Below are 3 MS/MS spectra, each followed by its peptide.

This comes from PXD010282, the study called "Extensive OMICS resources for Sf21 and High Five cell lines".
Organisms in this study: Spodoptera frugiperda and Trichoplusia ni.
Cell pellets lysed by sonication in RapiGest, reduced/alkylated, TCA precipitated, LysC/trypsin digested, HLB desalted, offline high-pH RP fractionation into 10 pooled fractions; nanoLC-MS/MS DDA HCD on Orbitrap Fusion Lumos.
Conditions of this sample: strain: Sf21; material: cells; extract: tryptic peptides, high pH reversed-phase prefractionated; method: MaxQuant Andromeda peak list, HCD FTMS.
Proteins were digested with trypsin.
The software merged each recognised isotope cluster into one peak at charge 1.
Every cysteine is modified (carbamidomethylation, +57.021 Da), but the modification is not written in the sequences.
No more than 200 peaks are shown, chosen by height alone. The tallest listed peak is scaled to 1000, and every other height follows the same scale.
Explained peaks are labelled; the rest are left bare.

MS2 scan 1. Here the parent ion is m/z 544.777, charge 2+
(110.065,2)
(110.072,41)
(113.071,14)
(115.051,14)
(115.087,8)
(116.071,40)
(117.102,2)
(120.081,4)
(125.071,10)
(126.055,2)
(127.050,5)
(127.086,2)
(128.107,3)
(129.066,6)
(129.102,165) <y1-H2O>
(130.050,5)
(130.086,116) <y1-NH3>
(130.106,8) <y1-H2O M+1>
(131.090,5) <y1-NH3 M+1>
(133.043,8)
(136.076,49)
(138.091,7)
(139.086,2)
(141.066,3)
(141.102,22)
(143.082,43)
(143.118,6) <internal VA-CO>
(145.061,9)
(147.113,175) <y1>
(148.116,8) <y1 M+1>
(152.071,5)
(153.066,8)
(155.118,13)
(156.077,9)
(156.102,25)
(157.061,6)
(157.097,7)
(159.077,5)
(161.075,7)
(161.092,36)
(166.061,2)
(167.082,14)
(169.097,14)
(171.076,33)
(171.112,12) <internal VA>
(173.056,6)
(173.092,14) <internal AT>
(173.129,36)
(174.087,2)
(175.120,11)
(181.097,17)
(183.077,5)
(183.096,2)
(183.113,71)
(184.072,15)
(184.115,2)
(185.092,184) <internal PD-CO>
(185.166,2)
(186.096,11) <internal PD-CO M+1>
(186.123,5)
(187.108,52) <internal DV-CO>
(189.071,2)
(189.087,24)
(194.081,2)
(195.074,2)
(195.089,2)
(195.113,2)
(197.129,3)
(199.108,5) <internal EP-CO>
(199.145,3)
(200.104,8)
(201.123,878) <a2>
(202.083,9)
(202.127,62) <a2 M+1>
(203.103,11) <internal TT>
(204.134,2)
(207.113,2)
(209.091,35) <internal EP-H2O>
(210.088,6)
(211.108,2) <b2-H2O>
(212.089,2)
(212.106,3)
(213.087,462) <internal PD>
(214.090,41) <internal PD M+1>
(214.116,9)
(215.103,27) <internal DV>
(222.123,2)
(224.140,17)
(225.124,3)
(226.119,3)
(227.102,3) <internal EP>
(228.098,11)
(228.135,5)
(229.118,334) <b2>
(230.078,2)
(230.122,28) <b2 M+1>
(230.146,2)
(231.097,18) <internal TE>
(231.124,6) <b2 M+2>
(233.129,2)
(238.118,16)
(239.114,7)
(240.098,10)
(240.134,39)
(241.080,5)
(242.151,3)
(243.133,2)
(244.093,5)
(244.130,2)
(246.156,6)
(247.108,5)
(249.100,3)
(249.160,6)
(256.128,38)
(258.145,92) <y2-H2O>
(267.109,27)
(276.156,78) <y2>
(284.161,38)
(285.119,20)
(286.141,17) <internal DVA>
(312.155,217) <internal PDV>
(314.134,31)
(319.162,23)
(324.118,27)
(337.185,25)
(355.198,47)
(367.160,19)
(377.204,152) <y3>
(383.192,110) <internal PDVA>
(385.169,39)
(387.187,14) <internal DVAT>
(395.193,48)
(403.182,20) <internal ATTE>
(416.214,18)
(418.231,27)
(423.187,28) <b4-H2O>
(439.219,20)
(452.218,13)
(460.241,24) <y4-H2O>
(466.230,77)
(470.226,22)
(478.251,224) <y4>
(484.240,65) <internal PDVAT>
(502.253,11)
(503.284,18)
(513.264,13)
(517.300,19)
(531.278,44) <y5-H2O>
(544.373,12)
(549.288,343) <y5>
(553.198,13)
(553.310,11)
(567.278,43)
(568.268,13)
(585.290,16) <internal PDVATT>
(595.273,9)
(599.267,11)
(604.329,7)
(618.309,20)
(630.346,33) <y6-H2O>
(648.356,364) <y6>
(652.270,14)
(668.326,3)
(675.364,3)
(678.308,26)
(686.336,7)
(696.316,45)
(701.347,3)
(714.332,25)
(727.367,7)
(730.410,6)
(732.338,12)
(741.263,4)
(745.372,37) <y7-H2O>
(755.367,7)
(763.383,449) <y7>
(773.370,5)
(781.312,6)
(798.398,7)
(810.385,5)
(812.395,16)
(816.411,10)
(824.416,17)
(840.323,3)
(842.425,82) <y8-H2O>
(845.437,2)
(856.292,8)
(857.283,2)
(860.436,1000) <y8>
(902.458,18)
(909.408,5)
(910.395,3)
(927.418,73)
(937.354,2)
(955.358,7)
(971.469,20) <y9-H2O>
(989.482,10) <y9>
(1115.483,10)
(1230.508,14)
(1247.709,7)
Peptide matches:
1. VEPDVATTEK 99%
Modified residues: none
Precursor neutral mass: 1087.539 Da

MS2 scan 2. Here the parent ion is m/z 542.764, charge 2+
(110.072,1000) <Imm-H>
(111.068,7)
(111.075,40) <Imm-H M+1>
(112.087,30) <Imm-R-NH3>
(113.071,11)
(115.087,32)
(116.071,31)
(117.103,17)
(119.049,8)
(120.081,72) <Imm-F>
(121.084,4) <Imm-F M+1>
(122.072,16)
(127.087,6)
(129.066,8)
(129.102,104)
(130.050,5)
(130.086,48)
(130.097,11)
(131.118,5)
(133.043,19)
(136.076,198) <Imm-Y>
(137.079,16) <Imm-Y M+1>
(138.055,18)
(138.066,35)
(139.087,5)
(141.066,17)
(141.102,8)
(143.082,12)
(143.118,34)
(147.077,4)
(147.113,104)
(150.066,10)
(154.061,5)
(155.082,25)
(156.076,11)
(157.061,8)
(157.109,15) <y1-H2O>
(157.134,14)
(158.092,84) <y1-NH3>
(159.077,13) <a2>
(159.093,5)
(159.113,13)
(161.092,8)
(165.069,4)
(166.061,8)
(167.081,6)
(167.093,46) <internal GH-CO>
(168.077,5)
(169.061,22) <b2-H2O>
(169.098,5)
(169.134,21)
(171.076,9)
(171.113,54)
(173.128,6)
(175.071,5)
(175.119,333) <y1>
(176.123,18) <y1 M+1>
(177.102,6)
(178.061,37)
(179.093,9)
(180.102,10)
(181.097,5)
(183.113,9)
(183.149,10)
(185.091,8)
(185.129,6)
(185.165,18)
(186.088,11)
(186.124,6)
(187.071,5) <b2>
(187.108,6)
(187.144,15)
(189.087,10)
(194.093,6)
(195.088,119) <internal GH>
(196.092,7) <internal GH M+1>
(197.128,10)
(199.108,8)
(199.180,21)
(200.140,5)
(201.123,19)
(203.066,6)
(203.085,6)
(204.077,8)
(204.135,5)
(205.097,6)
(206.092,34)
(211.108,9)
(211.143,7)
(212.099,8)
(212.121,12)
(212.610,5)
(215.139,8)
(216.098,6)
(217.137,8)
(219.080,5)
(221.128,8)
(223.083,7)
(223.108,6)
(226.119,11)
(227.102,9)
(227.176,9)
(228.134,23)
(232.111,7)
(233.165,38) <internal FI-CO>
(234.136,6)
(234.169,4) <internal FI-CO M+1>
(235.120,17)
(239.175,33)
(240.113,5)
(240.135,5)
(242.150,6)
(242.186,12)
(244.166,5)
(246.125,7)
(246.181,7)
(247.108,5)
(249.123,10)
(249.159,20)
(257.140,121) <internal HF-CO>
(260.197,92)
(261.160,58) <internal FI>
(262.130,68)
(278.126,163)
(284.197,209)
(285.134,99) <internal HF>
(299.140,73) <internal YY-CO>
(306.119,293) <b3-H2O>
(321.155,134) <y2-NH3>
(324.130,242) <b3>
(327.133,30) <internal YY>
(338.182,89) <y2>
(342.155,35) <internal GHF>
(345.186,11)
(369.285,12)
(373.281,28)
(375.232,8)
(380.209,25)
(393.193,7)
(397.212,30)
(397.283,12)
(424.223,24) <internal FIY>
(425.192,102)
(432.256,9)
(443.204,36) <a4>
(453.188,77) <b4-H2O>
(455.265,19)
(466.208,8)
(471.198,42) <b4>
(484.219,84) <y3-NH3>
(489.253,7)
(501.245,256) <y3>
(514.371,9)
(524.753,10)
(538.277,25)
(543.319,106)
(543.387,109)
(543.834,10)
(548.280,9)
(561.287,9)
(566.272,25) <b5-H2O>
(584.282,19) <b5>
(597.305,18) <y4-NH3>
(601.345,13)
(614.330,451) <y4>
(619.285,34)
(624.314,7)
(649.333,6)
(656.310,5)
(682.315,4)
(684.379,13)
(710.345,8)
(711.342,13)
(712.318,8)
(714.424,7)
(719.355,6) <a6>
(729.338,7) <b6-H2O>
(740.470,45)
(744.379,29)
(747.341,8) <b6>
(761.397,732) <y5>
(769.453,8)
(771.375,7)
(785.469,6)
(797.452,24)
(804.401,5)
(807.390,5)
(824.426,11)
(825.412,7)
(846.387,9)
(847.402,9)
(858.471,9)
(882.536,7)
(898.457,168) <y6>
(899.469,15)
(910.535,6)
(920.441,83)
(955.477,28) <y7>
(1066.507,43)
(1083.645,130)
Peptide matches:
1. EGHFIYYR 99%
Modified residues: none
Precursor neutral mass: 1083.513 Da

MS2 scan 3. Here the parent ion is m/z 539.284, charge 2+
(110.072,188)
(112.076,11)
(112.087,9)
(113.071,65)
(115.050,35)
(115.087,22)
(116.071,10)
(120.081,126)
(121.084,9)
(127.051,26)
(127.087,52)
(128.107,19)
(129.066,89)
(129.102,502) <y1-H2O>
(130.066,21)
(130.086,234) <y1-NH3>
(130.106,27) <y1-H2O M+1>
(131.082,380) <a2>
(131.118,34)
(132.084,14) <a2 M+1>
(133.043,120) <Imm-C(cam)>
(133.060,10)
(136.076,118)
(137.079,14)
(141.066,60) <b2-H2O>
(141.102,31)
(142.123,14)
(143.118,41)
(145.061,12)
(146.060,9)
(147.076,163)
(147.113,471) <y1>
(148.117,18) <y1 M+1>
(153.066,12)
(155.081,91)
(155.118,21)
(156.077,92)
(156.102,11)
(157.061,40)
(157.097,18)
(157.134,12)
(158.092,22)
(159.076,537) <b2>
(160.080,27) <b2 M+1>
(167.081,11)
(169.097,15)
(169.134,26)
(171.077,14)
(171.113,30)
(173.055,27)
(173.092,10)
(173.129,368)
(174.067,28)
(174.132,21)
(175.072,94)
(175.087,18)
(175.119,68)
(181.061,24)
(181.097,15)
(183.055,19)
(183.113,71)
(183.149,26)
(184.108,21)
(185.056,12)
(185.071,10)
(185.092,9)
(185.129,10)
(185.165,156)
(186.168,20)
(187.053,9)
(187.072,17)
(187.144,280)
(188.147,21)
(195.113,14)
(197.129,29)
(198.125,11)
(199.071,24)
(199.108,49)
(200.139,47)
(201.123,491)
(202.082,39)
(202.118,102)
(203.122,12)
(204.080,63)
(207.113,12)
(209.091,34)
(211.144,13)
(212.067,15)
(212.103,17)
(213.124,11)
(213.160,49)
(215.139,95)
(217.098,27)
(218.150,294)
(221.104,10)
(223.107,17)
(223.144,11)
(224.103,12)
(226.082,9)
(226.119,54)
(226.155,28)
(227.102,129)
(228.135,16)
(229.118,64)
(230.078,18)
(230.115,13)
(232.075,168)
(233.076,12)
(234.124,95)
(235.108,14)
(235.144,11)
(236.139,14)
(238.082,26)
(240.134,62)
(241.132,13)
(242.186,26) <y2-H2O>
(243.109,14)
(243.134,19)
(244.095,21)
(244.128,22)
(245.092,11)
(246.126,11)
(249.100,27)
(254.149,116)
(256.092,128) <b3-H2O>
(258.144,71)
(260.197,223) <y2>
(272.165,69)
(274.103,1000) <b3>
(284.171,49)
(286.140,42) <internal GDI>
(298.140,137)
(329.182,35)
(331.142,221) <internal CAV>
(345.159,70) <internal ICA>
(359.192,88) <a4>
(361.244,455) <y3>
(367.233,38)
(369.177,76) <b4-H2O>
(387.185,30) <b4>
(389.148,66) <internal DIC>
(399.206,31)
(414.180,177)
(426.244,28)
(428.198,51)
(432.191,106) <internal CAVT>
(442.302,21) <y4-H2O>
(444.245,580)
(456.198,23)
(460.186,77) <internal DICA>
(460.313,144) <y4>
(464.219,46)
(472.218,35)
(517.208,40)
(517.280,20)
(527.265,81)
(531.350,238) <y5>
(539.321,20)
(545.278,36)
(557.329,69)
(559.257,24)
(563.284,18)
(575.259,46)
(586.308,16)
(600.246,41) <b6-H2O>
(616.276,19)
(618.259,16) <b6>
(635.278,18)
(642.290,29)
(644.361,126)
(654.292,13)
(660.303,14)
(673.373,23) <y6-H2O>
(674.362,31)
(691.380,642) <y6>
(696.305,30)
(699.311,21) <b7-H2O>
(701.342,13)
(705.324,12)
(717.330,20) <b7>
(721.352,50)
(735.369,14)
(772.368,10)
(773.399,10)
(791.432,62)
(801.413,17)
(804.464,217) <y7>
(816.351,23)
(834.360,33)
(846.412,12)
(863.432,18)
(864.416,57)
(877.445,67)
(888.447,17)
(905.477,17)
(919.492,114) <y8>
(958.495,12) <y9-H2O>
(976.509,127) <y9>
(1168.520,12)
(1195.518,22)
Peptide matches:
1. TGDICAVTLK 99%
Modified residues: only the fixed ones
Precursor neutral mass: 1076.553 Da